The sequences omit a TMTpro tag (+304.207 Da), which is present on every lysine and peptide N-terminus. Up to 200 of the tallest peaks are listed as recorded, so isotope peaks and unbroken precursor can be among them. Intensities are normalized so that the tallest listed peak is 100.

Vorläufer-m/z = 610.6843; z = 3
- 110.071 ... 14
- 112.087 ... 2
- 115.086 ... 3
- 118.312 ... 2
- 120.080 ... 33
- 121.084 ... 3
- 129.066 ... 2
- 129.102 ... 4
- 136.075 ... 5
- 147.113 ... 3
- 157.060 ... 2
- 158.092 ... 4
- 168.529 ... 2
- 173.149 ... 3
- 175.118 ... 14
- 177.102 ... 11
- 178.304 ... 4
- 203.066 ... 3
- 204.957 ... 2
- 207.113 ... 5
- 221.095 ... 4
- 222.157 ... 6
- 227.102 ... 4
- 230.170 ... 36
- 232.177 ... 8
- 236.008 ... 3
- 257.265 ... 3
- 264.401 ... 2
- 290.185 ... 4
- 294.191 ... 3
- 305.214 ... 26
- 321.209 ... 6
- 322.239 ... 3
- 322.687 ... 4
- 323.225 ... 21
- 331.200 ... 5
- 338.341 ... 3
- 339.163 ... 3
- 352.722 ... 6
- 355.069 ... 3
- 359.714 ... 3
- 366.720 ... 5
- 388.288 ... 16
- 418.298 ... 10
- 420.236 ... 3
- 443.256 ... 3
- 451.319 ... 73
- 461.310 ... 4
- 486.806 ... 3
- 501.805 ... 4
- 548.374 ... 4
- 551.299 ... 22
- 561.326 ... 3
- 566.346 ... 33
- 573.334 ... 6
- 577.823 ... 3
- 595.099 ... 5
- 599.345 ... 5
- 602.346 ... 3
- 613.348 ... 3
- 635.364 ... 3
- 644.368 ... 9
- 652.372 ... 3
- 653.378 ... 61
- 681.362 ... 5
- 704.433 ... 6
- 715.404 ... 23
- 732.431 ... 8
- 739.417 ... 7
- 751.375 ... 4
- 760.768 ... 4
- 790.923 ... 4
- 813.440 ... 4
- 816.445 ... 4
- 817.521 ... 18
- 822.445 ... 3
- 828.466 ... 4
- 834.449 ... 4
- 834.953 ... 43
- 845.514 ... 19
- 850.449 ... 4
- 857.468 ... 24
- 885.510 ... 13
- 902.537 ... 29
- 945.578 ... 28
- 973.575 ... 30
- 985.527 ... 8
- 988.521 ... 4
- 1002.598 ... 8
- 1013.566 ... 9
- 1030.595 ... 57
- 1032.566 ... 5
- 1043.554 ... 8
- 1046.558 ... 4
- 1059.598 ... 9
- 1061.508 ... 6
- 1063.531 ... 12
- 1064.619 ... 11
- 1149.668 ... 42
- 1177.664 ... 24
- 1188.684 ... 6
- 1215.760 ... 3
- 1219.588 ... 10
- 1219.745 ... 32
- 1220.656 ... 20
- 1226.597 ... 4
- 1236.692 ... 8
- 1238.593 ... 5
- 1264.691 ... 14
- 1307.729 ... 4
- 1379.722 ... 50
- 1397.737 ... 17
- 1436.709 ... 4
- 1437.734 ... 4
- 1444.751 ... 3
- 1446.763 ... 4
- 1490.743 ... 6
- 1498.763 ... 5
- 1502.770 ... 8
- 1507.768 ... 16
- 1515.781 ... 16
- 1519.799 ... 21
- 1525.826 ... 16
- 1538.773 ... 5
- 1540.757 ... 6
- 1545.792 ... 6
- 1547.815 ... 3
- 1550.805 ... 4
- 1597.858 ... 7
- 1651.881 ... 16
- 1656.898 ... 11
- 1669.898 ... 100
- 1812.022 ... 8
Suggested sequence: REAALGAGFSDK - 99%
Modified residues: only the fixed ones
Elemental formula: C68[13C]14H134N18[15N]4O24
Calculated monoisotopic mass: 1829.0292 Da
Share of listed intensity explained: 46%
Species: Mus musculus
Observed mass: 1829.031 Da
Specificity: one end was not made by the enzyme
Labelled peaks:
| m/z | ion |
|---|---|
| 451.319 | y1 |
| 566.346 | y2 |
| 653.378 | y3 |
| 857.468 | y5 |
| 985.527 | y7 |
| 461.310 | b1 |
| 331.200 | b3^2 |
| 732.431 | b4 |
| 366.720 | b4^2 |
| 845.514 | b5 |
| 902.537 | b6 |
| 973.575 | b7 |
| 1030.595 | b8 |
| 1177.664 | b9 |
| 1264.691 | b10 |
| 1379.722 | b11 |
| 635.364 | y3-H2O |
| 420.236 | y5-H2O^2 |
| 573.334 | b2-NH3 |
| 644.368 | b3-NH3 |
| 322.687 | b3-NH3^2 |
| 715.404 | b4-NH3 |
| 885.510 | b6-NH3 |
| 443.256 | b6-NH3^2 |
| 1013.566 | b8-NH3 |
| 681.362 | b11-H2O^2 |
| 704.433 | a4 |
| 817.521 | a5 |
| 945.578 | a7 |
| 1002.598 | a8 |
| 1149.668 | a9 |
| 1236.692 | a10 |
| 112.087 | Imm-R-NH3 |
| 120.080 | Imm-F |
| 305.214 | whole tag |
| 121.084 | Imm-F isotope |

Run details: The specimen is from Mus musculus. Recorded for this sample: strain: C57BL/6J; genotype: wild type; mixed in run: ages 6, 15, 24 and 30 months. The peptides come from proteins digested with trypsin. MS instrument: Orbitrap Fusion Lumos.